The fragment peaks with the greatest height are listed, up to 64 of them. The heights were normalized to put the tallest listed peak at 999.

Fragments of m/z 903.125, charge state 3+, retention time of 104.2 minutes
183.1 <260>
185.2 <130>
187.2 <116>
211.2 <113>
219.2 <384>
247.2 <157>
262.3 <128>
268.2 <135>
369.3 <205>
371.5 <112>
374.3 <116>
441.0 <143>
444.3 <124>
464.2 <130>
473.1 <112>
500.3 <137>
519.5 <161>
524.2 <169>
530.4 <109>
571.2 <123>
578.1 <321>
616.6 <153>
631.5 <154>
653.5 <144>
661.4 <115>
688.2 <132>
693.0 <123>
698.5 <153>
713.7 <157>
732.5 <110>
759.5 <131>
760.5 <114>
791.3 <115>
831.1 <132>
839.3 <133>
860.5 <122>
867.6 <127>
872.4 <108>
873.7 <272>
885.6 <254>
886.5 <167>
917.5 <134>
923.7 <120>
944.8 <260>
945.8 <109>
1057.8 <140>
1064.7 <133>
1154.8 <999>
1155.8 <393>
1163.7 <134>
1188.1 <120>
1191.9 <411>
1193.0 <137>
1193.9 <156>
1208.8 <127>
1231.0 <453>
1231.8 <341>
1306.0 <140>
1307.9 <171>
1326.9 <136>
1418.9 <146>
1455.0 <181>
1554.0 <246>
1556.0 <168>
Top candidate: VFSSYDVEHVYQVPLALEEQGLGK (prob. 99%)
Monoisotopic mass: 2706.3541 Da
Intensity explained: 40%
Bonds covered: 11 of 23
Taxon: Deinococcus radiodurans
Observed mass: 2706.353 Da
Residues the ladder does not order: V1-F2, S3-H9, L17-E18, E19-Q20, G21-K24
Labelled peaks: a2 at 219.2, b2 at 247.2, y4 at 374.3, y9^2+ at 473.1, y11^2+ at 578.1, y6 at 631.5, y8 at 873.7, y9 at 944.8, y9 isotope at 945.8, y10 at 1057.8, b9 at 1064.7, y11 at 1154.8, y11 isotope at 1155.8, b10 at 1163.7, y22^2+ at 1231.0, b11 at 1326.9, b12 at 1455.0, b13 at 1554.0

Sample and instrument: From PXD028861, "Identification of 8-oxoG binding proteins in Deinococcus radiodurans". Derived from Deinococcus radiodurans R1 = ATCC 13939 = DSM 20539. Digestion of the proteins employed trypsin. Tandem mass spectra were obtained by HCD. The fragment scans are low resolution (about ±0.5 m/z).